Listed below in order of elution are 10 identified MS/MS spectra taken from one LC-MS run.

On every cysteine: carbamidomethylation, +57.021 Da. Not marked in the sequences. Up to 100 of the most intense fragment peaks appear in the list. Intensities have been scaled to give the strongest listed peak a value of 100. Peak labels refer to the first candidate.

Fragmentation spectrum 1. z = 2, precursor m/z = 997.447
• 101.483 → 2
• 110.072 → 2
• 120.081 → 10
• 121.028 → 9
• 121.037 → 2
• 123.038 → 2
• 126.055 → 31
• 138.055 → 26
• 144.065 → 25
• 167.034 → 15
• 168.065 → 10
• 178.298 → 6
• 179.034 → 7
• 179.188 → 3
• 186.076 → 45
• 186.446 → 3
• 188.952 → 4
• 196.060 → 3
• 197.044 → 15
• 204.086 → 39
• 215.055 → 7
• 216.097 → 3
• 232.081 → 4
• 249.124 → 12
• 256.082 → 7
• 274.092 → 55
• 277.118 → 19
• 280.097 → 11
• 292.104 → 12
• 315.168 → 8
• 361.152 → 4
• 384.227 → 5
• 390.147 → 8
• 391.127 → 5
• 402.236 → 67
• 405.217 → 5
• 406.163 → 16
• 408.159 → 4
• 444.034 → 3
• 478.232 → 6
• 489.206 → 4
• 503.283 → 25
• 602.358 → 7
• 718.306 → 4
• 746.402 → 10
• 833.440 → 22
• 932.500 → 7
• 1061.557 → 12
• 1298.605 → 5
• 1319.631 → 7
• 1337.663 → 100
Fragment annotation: 402.236 [y4], 503.283 [y5], 602.358 [y6], 746.402 [y8], 833.440 [y9], 932.500 [y10], 1061.557 [y11], 277.118 [b2], 406.163 [b3], 384.227 [y4-18], 718.306 [b7-18], 249.124 [a2], 138.055 [HexNAc fragment oxonium], 144.065 [HexNAc fragment oxonium], 168.065 [HexNAc-2H2O oxonium], 186.076 [HexNAc-H2O oxonium], 204.086 [HexNAc oxonium], 274.092 [NeuAc-H2O oxonium], 292.104 [NeuAc oxonium], 1337.663 [Y0], 120.081 [imm F]
Interpretation: FEEVSGSVTPGTK with O-linked sugar of composition HexNAc1Hex1NeuAc1 (+656.228 Da); the site is not settled [probable, 90%]

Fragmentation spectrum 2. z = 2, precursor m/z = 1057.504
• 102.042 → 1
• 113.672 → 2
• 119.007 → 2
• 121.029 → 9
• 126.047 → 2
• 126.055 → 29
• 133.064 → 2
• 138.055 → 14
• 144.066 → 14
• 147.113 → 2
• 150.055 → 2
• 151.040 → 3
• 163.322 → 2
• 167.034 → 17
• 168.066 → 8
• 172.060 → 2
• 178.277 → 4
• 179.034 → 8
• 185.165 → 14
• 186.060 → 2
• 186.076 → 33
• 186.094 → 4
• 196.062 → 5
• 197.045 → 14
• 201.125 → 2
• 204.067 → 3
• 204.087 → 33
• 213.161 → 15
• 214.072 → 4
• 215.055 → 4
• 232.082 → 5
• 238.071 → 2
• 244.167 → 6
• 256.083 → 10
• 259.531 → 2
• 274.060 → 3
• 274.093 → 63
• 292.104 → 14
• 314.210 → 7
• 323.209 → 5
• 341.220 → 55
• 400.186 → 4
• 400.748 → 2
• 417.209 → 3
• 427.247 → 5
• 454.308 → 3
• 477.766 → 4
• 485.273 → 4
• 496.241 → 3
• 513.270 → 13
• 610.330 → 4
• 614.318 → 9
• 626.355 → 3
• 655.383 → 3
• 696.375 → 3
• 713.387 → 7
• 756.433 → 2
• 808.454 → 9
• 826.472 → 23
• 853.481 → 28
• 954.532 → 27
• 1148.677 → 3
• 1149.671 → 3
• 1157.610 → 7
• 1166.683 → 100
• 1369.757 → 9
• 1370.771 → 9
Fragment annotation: 147.113 [y1], 244.167 [y2], 341.220 [y3], 454.308 [y4], 655.383 [y6], 756.433 [y7], 853.481 [y8], 427.247 [y8^2+], 954.532 [y9], 477.766 [y9^2+], 213.161 [b2], 314.210 [b3], 713.387 [b7], 826.472 [b8], 323.209 [y3-18], 808.454 [b8-18], 185.165 [a2], 138.055 [HexNAc fragment oxonium], 144.066 [HexNAc fragment oxonium], 168.066 [HexNAc-2H2O oxonium], 186.076 [HexNAc-H2O oxonium], 204.087 [HexNAc oxonium], 274.093 [NeuAc-H2O oxonium], 292.104 [NeuAc oxonium], 1166.683 [Y0], 1369.757 [Y1], 201.125 [VT internal], 400.186 [PTSN internal], 513.270 [PTSNL internal], 1370.771 [Y1 M+1]
Interpretation: IVTPTSNLPPK plus O-linked sugar of composition HexNAc1Hex1NeuAc2 (+947.323 Da), site not determined [probable, 90%]

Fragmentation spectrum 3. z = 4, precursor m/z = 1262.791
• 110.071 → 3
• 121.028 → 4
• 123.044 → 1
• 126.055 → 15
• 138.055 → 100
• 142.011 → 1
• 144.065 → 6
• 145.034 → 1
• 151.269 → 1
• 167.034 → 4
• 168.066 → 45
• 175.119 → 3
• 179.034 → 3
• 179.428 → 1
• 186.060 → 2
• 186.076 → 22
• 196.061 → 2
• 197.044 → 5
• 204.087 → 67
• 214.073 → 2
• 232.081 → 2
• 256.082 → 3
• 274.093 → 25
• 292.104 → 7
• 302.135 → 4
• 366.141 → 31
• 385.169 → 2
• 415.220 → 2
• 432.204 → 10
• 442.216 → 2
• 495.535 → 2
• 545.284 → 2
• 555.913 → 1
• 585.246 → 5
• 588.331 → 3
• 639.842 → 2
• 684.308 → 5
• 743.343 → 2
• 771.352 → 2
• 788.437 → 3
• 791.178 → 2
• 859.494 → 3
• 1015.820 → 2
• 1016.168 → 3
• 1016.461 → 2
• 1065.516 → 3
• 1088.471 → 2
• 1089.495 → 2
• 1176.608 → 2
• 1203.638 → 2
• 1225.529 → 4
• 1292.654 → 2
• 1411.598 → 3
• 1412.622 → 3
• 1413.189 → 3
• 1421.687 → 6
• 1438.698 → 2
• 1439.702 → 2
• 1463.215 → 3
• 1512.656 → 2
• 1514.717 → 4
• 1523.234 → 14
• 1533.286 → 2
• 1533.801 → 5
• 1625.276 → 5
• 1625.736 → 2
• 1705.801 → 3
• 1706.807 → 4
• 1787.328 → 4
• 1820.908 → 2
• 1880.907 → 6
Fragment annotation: 175.119 [y1], 588.331 [y4], 788.437 [y6], 859.494 [y7], 585.246 [b5], 684.308 [b6], 771.352 [b7], 1088.471 [b10], 1225.529 [b11], 1411.598 [b12], 1512.656 [b13], 138.055 [HexNAc fragment oxonium], 144.065 [HexNAc fragment oxonium], 168.066 [HexNAc-2H2O oxonium], 186.076 [HexNAc-H2O oxonium], 204.087 [HexNAc oxonium], 274.093 [NeuAc-H2O oxonium], 292.104 [NeuAc oxonium], 366.141 [HexHexNAc oxonium], 1015.820 [Y1^3+], 1421.687 [Y0^2+], 1523.234 [Y1^2+], 1705.801 [Y3^2+], 302.135 [DVS internal], 110.071 [imm H]
Interpretation: GQFHDVSESTHWTPFLN[Glycan:HexNAc4Hex5NeuAc2]ASIHYIR as its M+1 isotope [probable, 90%]

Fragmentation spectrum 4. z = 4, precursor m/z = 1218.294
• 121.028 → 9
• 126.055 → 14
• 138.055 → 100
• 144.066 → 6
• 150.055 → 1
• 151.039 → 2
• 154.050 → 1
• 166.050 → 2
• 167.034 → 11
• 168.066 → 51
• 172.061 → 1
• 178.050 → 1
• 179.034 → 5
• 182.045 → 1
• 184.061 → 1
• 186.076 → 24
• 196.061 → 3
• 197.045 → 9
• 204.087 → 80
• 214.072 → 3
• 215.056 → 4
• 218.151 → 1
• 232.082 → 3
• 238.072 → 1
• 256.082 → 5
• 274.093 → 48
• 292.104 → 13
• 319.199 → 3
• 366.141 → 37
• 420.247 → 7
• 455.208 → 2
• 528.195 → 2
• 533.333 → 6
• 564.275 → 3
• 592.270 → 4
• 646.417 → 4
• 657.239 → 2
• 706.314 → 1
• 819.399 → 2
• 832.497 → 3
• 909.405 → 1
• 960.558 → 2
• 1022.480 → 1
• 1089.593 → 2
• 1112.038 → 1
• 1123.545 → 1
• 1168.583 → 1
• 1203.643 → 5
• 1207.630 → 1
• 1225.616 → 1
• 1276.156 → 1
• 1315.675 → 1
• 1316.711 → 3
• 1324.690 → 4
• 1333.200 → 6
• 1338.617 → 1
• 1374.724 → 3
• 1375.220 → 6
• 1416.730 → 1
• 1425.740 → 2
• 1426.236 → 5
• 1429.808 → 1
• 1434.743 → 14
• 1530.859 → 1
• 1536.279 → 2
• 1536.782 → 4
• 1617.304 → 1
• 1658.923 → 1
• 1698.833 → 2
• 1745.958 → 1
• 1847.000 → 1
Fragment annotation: 218.151 [y2], 319.199 [y3], 420.247 [y4], 533.333 [y5], 646.417 [y6], 832.497 [y7], 960.558 [y8], 1089.593 [y9], 1203.643 [y10], 1429.808 [y12], 1530.859 [y13], 1658.923 [y15], 1745.958 [y16], 1847.000 [y17], 455.208 [b4], 592.270 [b5], 706.314 [b6], 819.399 [b7], 564.275 [a5], 138.055 [HexNAc fragment oxonium], 144.066 [HexNAc fragment oxonium], 168.066 [HexNAc-2H2O oxonium], 186.076 [HexNAc-H2O oxonium], 204.087 [HexNAc oxonium], 274.093 [NeuAc-H2O oxonium], 292.104 [NeuAc oxonium], 366.141 [HexHexNAc oxonium], 528.195 [Hex2HexNAc oxonium], 657.239 [HexHexNAcNeuAc oxonium], 1333.200 [Y0^2+], 1434.743 [Y1^2+], 1536.279 [Y2^2+], 1617.304 [Y3^2+], 1536.782 [Y2^2+ M+1]
Interpretation: MVSHHN[Glycan:HexNAc4Hex5NeuAc2]LTSGATLINEQWLLTTAK [probable, 90%]

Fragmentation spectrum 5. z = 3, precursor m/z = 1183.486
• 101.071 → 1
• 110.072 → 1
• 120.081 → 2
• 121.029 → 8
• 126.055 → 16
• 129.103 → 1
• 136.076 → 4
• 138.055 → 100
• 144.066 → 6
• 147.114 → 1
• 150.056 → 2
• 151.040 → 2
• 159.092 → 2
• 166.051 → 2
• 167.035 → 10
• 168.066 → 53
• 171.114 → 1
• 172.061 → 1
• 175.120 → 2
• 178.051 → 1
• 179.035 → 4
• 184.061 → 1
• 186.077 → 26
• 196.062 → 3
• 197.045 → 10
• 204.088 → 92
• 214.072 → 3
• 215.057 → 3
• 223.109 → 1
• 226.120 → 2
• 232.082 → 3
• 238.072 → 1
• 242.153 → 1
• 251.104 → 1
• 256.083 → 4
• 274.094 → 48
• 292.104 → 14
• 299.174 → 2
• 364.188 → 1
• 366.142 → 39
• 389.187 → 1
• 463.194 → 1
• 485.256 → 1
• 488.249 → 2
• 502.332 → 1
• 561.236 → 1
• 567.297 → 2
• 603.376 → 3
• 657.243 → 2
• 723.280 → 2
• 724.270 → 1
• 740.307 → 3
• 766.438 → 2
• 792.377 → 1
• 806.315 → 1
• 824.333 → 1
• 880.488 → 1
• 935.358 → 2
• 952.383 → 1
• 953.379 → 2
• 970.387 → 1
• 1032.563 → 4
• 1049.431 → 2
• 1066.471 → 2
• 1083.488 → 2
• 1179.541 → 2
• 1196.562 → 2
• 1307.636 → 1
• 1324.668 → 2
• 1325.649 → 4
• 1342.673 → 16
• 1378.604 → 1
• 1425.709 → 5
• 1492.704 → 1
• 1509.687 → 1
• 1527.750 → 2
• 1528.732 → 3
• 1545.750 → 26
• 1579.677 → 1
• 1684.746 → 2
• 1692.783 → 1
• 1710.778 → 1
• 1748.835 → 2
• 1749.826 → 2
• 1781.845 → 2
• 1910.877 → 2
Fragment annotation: 147.114 [y1], 502.332 [y4], 603.376 [y5], 766.438 [y6], 880.488 [y7], 463.194 [b4], 740.307 [b6], 970.387 [b8], 1083.488 [b9], 1196.562 [b10], 129.103 [y1-18], 723.280 [b6-17], 824.333 [b7-17], 952.383 [b8-18], 953.379 [b8-17], 1179.541 [b10-17], 138.055 [HexNAc fragment oxonium], 144.066 [HexNAc fragment oxonium], 168.066 [HexNAc-2H2O oxonium], 186.077 [HexNAc-H2O oxonium], 204.088 [HexNAc oxonium], 274.094 [NeuAc-H2O oxonium], 292.104 [NeuAc oxonium], 366.142 [HexHexNAc oxonium], 657.243 [HexHexNAcNeuAc oxonium], 1342.673 [Y0], 1545.750 [Y1], 1748.835 [Y2], 1910.877 [Y3], 120.081 [imm F], 136.076 [imm Y], 1749.826 [Y2 M+1]
Interpretation: NSNFN[Glycan:HexNAc4Hex5NeuAc2]YTELLK as its M+1 isotope [probable, 90%]

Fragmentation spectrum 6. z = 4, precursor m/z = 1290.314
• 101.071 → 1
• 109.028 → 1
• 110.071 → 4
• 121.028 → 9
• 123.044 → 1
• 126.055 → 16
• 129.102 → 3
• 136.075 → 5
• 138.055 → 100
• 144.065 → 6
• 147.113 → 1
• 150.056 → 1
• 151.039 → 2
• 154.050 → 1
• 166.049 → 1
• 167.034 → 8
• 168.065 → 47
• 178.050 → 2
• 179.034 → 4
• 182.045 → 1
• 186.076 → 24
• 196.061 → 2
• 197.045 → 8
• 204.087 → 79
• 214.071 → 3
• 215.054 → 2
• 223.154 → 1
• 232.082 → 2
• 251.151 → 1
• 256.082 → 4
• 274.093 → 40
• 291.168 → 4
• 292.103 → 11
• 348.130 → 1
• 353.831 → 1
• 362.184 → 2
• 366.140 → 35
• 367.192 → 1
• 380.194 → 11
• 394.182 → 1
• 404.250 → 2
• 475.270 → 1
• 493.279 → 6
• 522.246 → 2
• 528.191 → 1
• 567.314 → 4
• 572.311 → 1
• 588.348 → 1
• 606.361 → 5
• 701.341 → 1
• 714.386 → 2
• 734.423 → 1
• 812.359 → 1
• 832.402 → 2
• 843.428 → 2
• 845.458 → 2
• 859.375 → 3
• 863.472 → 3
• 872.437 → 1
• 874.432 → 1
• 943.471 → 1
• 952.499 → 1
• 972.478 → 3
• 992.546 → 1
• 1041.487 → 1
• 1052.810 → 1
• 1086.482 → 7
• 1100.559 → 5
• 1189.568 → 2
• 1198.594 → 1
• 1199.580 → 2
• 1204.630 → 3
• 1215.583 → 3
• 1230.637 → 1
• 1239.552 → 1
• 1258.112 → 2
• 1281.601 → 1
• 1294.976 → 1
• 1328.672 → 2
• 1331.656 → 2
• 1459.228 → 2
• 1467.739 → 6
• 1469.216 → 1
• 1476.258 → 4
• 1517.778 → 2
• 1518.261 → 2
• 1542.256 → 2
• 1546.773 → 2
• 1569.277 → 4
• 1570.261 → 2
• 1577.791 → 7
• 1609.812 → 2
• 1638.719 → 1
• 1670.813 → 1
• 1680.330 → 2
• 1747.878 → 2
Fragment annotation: 147.113 [y1], 291.168 [y3], 404.250 [y4], 567.314 [y5], 714.386 [y6], 843.428 [y7], 972.478 [y8], 1100.559 [y9], 1215.583 [y10], 1328.672 [y11], 1546.773 [y13], 1747.878 [y15], 874.432 [y15^2+], 380.194 [b3], 493.279 [b4], 606.361 [b5], 734.423 [b6], 863.472 [b7], 1204.630 [b10], 129.102 [y1-18], 362.184 [b3-18], 475.270 [b4-18], 588.348 [b5-18], 845.458 [b7-18], 138.055 [HexNAc fragment oxonium], 144.065 [HexNAc fragment oxonium], 168.065 [HexNAc-2H2O oxonium], 186.076 [HexNAc-H2O oxonium], 204.087 [HexNAc oxonium], 274.093 [NeuAc-H2O oxonium], 292.103 [NeuAc oxonium], 366.140 [HexHexNAc oxonium], 528.191 [Hex2HexNAc oxonium], 1476.258 [Y0^2+], 1577.791 [Y1^2+], 223.154 [LH-28 internal], 251.151 [LH internal], 101.071 [imm Q], 110.071 [imm H], 136.075 [imm Y]
Interpretation: ELHLLQEQN[Glycan:HexNAc4Hex5NeuAc2]VSNAFLDKEEFYIGSK as its M+2 isotope [probable, 90%]

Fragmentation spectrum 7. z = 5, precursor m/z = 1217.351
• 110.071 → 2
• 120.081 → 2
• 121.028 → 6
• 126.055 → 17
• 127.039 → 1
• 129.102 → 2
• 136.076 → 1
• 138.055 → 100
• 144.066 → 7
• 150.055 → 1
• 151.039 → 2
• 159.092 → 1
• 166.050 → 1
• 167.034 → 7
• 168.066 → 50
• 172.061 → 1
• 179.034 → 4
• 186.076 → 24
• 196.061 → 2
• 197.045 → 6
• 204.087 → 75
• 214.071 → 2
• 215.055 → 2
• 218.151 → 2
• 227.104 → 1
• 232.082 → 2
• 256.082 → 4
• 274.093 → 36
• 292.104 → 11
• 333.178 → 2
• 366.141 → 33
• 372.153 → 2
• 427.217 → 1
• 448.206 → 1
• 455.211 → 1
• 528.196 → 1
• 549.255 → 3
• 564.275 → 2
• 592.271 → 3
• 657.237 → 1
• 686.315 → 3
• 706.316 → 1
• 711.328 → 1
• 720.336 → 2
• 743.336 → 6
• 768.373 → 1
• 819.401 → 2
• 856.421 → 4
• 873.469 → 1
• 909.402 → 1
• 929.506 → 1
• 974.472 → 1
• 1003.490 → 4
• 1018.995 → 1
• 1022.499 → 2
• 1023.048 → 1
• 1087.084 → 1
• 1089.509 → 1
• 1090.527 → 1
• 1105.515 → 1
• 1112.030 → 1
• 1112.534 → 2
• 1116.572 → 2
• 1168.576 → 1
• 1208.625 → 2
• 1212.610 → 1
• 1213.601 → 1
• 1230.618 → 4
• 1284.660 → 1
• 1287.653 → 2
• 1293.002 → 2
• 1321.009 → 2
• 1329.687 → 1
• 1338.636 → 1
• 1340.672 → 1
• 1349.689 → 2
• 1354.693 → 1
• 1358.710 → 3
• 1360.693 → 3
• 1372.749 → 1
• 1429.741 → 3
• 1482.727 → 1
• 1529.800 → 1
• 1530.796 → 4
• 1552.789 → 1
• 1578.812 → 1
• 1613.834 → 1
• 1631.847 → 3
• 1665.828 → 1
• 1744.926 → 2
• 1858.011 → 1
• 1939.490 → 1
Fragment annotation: 218.151 [y2], 333.178 [y3], 448.206 [y4], 549.255 [y5], 686.315 [y6], 743.336 [y7], 856.421 [y8], 1003.490 [y9], 1116.572 [y10], 1230.618 [y11], 1358.710 [y12], 1429.741 [y13], 1530.796 [y14], 1631.847 [y15], 1744.926 [y16], 1858.011 [y17], 929.506 [y17^2+], 1529.800 [y28^2+], 455.211 [b4], 592.271 [b5], 706.316 [b6], 819.401 [b7], 1349.689 [b13], 129.102 [y1-18], 1212.610 [y11-18], 1213.601 [y11-17], 1613.834 [y15-18], 427.217 [a4], 564.275 [a5], 138.055 [HexNAc fragment oxonium], 144.066 [HexNAc fragment oxonium], 168.066 [HexNAc-2H2O oxonium], 186.076 [HexNAc-H2O oxonium], 204.087 [HexNAc oxonium], 274.093 [NeuAc-H2O oxonium], 292.104 [NeuAc oxonium], 366.141 [HexHexNAc oxonium], 528.196 [Hex2HexNAc oxonium], 657.237 [HexHexNAcNeuAc oxonium], 1293.002 [Y0^3+], 1360.693 [Y1^3+], 372.153 [NEQ internal], 110.071 [imm H], 120.081 [imm F], 159.092 [imm W]
Interpretation: MVSHHN[Glycan:HexNAc4Hex5NeuAc2]LTSGATLINEQWLLTTAKNLFLGHTDDAK as its M+1 isotope [probable, 90%]

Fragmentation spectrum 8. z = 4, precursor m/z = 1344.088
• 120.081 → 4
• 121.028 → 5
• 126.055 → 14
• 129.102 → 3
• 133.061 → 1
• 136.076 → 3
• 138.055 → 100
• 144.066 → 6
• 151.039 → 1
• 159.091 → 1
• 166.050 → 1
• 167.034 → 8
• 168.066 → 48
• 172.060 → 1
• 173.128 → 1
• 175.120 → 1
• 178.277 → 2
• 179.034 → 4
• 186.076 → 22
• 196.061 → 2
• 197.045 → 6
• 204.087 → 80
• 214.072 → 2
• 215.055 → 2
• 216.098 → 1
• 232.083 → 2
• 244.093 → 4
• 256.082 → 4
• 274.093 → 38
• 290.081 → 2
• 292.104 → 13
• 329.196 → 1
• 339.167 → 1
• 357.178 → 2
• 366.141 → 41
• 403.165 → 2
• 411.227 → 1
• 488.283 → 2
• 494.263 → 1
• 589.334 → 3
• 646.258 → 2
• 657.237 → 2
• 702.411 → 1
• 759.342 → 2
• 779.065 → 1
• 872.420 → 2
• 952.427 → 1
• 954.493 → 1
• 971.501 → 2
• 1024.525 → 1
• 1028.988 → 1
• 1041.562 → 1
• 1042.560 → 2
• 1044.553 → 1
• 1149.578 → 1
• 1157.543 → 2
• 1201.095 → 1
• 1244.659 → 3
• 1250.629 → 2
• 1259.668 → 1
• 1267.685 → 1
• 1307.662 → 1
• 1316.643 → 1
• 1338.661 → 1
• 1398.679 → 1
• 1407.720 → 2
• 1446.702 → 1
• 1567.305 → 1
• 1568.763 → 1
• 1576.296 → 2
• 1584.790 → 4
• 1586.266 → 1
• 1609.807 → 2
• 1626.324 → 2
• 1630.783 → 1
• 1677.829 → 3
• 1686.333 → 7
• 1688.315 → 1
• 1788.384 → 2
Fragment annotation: 488.283 [y4], 589.334 [y5], 702.411 [y6], 1041.562 [y9], 1259.668 [y11], 244.093 [b2], 357.178 [b3], 646.258 [b5], 759.342 [b6], 872.420 [b7], 971.501 [b8], 1028.988 [b17^2+], 129.102 [y1-18], 339.167 [b3-18], 1024.525 [b9-18], 216.098 [a2], 138.055 [HexNAc fragment oxonium], 144.066 [HexNAc fragment oxonium], 168.066 [HexNAc-2H2O oxonium], 186.076 [HexNAc-H2O oxonium], 204.087 [HexNAc oxonium], 274.093 [NeuAc-H2O oxonium], 292.104 [NeuAc oxonium], 366.141 [HexHexNAc oxonium], 657.237 [HexHexNAcNeuAc oxonium], 1584.790 [Y0^2+], 1686.333 [Y1^2+], 290.081 [CE internal], 403.165 [LCE internal], 120.081 [imm F], 1042.560 [y9 M+1]
Interpretation: DQLCELLVANNHFAHFFAPQN[Glycan:HexNAc4Hex5NeuAc2]LTNLNK [probable, 90%]

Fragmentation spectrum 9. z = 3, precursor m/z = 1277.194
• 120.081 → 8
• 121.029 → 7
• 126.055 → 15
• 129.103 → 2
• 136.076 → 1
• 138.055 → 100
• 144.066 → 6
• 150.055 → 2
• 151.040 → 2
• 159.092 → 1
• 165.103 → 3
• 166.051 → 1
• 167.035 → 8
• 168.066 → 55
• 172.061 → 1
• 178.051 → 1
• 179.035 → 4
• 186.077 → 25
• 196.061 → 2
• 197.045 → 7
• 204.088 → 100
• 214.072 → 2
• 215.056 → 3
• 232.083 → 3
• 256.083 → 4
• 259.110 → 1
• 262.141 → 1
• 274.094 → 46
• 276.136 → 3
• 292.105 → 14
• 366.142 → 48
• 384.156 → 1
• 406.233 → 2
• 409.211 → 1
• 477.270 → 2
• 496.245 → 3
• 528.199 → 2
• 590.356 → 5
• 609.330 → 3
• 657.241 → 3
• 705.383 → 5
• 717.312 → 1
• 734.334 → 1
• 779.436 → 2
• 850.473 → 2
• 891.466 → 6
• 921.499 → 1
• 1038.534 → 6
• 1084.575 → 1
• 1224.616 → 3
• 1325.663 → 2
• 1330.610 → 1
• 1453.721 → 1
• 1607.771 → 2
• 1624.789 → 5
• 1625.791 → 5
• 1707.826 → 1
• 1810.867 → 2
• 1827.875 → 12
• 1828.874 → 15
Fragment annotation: 406.233 [y4], 477.270 [y5], 590.356 [y6], 705.383 [y7], 891.466 [y8], 1038.534 [y9], 1224.616 [y10], 1325.663 [y11], 1453.721 [y12], 734.334 [b6], 129.103 [y1-18], 384.156 [b4-17], 717.312 [b6-17], 138.055 [HexNAc fragment oxonium], 144.066 [HexNAc fragment oxonium], 168.066 [HexNAc-2H2O oxonium], 186.077 [HexNAc-H2O oxonium], 204.088 [HexNAc oxonium], 274.094 [NeuAc-H2O oxonium], 292.105 [NeuAc oxonium], 366.142 [HexHexNAc oxonium], 528.199 [Hex2HexNAc oxonium], 657.241 [HexHexNAcNeuAc oxonium], 1624.789 [Y0], 1827.875 [Y1], 120.081 [imm F], 159.092 [imm W], 1625.791 [Y0 M+1], 1828.874 [Y1 M+1]
Interpretation: GN[Glycan:HexNAc4Hex5NeuAc2]QTWFWDLATGTK [probable, 90%]

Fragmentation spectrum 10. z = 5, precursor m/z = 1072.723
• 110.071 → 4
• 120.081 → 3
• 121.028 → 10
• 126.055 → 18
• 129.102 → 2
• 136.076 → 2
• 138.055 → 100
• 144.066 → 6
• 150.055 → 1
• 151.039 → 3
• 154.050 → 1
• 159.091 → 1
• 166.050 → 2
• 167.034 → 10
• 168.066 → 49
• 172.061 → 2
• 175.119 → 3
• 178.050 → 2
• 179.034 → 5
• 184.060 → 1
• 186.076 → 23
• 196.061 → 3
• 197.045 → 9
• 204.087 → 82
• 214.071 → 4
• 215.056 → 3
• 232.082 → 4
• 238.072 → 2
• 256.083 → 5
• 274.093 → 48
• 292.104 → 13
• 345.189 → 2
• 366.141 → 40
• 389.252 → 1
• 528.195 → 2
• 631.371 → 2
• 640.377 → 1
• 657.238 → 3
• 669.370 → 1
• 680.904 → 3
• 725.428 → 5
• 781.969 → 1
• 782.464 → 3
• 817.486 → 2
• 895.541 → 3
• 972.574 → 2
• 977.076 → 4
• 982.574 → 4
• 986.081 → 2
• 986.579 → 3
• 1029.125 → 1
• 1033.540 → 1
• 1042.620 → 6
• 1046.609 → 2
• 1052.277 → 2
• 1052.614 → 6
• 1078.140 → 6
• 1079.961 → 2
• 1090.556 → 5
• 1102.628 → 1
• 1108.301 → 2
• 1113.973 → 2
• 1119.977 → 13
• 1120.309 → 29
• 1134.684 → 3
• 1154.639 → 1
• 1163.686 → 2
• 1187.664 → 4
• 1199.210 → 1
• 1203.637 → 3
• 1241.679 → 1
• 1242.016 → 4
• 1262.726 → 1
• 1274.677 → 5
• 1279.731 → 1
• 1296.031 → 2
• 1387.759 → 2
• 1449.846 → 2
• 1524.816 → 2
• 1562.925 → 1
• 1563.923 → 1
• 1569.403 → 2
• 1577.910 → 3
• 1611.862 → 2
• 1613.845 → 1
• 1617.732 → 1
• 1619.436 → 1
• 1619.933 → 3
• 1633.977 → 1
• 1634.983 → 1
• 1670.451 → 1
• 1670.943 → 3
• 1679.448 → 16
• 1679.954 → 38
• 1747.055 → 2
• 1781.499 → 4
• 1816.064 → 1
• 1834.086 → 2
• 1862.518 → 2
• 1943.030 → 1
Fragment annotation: 175.119 [y1], 389.252 [y3], 345.189 [b3], 669.370 [b6], 782.464 [b7], 895.541 [b8], 982.574 [b9], 1279.731 [b12], 640.377 [b12^2+], 1449.846 [b14], 725.428 [b14^2+], 1562.925 [b15], 781.969 [b15^2+], 1633.977 [b16], 817.486 [b16^2+], 1747.055 [b17], 1834.086 [b18], 986.081 [b19^2+], 1042.620 [b20^2+], 1078.140 [b21^2+], 1134.684 [b22^2+], 1262.726 [b25^2+], 631.371 [b12-18^2+], 680.904 [b13-18^2+], 1816.064 [b18-18], 977.076 [b19-18^2+], 138.055 [HexNAc fragment oxonium], 144.066 [HexNAc fragment oxonium], 168.066 [HexNAc-2H2O oxonium], 186.076 [HexNAc-H2O oxonium], 204.087 [HexNAc oxonium], 274.093 [NeuAc-H2O oxonium], 292.104 [NeuAc oxonium], 366.141 [HexHexNAc oxonium], 528.195 [Hex2HexNAc oxonium], 657.238 [HexHexNAcNeuAc oxonium], 1052.277 [Y0^3+], 1119.977 [Y1^3+], 1187.664 [Y2^3+], 1241.679 [Y3^3+], 1577.910 [Y0^2+], 1679.448 [Y1^2+], 1943.030 [Y4^2+], 110.071 [imm H], 986.579 [b19^2+ M+1], 1052.614 [Y0^3+ M+1], 1120.309 [Y1^3+ M+1], 1242.016 [Y3^3+ M+1], 1563.923 [b15 M+1], 1634.983 [b16 M+1], 1679.954 [Y1^2+ M+1]
Interpretation: STRPNLILSPLSVALALSHLALGAQN[Glycan:HexNAc4Hex5NeuAc2]QTLR [probable, 90%]

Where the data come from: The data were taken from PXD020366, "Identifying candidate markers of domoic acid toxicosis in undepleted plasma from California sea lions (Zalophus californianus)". Taxon: Zalophus californianus. Conditions of this sample: material: plasma, undepleted. Proteolysis: trypsin. Mass spectrometer used: Orbitrap Fusion Lumos.